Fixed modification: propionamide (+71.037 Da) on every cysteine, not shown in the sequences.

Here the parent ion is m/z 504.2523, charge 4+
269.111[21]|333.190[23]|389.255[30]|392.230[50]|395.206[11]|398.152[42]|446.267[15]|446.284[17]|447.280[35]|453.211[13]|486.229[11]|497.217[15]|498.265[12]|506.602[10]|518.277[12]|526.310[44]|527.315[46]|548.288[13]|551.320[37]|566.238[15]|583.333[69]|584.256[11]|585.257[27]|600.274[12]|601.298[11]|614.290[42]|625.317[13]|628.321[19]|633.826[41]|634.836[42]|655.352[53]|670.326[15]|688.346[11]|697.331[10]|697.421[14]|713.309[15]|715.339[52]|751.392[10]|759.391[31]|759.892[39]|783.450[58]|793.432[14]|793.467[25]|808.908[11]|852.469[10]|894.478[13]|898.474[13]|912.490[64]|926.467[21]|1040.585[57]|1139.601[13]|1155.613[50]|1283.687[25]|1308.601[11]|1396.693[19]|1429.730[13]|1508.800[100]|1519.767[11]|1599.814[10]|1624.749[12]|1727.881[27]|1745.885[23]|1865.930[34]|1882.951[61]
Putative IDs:
1) MHEVSFQDKEKEHLTR (prob. 0.99)
Modifications: none; Chemical formula: C86H136N26O28S; Intensity explained: 52%; Bond coverage: 13 of 15; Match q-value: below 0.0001; Observed mass: 2012.980 Da; Order not fixed by the main ion series: L14-R16
Fragment assignments:
- b2, 269.111
- y3, 389.255
- y6^2, 392.230
- internal KEH, 395.206
- b3, 398.152
- internal HEVS, 453.211
- b4, 497.217
- y12^3, 506.602
- y4, 526.310
- b5-H2O, 566.238
- b5, 584.256
- y15^3, 628.321
- y10-NH3^2, 633.826
- y5, 655.352
- b6-H2O, 713.309
- y12^2, 759.391
- y12^2+i, 759.892
- y6, 783.450
- y13^2, 808.908
- y7-H2O, 894.478
- y7, 912.490
- y8, 1040.585
- y9, 1155.613
- y10, 1283.687
- y13-NH3, 1599.814
- y14-H2O, 1727.881
- y14, 1745.885
- y15-NH3, 1865.930
- y15, 1882.951

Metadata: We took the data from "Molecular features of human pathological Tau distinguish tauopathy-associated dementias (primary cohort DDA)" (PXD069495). Material from Homo sapiens was analysed. Recorded for this sample: material: cerebral cortex; clinical group: Alzheimer disease; extract: sarkosyl-insoluble fraction. The digest was prepared with trypsin. Acquired on timsTOF Pro.